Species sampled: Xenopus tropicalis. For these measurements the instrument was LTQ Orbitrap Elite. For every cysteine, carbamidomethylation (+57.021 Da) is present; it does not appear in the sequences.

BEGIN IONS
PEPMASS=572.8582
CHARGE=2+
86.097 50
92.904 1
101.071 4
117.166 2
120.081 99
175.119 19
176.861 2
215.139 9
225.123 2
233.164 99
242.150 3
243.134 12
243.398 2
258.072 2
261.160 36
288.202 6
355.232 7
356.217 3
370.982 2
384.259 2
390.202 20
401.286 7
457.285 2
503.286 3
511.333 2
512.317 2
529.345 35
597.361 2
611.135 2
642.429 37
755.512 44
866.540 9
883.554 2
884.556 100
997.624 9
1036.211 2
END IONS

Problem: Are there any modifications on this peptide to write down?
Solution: Yes, this peptide carries deamidation on Q3.

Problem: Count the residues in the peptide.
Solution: Its length is 9 residues.

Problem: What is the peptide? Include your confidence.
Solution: FLQ[Deamidated]LIQLLR (confidence 99%)

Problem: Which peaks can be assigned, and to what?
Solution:
immonium L/I	86.097
immonium Q	101.071
immonium F	120.081
y1	175.119
internal-LQ[Deamidated]-CO	215.139
a2	233.164
internal-IQ	242.150
internal-LQ[Deamidated]	243.134
b2	261.160
y2	288.202
internal-LIQ	355.232
internal-LQ[Deamidated]L	356.217
y3-NH3	384.259
b3	390.202
y3	401.286
b4	503.286
y4-H2O	511.333
y4-NH3	512.317
y4	529.345
y5	642.429
y6	755.512
y7	884.556

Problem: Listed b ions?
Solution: b2, b3 and b4.